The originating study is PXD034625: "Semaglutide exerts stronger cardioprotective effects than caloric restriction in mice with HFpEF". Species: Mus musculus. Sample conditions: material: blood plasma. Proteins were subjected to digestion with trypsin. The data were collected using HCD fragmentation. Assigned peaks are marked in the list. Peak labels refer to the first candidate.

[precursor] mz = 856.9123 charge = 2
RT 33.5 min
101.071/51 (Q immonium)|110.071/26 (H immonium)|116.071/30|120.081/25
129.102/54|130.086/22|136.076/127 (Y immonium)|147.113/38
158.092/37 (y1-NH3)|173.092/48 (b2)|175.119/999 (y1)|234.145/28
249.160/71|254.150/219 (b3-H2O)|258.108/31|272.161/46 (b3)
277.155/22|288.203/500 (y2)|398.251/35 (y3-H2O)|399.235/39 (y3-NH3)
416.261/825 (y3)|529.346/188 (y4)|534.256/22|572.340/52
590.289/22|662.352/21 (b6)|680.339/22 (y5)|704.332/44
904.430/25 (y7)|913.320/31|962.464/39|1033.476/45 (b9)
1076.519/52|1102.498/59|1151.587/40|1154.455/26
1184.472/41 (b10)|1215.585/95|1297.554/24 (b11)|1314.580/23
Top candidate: ATVLNYM[Oxidation]SHC[Trioxidation]IQIR (confidence 90%)
Explained intensity: 80% | Protein: Pregnancy zone protein (Pzp, Q61838) | Protein positions: 824-837 | Organism: Mus musculus | Measured neutral mass: 1711.810 Da